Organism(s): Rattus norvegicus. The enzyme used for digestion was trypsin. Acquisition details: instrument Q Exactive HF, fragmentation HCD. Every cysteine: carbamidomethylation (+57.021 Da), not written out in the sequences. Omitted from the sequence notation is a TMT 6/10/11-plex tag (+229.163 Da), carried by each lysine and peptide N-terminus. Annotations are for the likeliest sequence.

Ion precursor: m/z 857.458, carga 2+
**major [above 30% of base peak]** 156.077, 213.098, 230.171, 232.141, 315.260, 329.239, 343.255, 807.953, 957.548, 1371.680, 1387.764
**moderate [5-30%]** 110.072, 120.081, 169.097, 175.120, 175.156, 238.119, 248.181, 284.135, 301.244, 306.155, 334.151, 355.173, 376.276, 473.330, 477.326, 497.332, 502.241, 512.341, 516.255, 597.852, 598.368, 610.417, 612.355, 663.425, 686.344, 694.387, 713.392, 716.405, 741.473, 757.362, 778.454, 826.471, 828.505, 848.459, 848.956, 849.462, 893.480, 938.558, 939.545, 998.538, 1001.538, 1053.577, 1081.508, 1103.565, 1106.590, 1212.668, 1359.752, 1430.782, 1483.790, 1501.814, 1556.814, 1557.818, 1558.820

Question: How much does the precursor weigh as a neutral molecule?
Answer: 1712.901 Da, calculated as (m/z − 1.00728) × 2.

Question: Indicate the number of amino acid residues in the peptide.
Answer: Length: 15 residues.

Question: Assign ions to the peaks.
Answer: 230.17 -> tag ion, 343.26 -> b1, 156.08 -> y1, 315.26 -> a1, 213.10 -> y2, 957.55 -> b7, 110.07 -> H immonium, 284.14 -> y3, 757.36 -> y8, 355.17 -> y4, 741.47 -> b5, 120.08 -> F immonium, 502.24 -> y5, 1483.79 -> b13-H2O, 828.51 -> b6, 1212.67 -> b10, 939.55 -> b7-H2O, 1501.81 -> b13, 1430.78 -> b12

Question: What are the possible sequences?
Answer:
#1 IPTTVSEPSAFAAGH, probability 99%

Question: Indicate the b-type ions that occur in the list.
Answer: b1, b5, b6, b7, b10, b12 and b13.

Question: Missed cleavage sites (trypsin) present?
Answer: No.

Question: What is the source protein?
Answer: Mitochondrial antiviral-signaling protein (Mavs, Q66HG9), residues 113 to 127.

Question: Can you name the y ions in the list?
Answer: y1, y2, y3, y4, y5 and y8.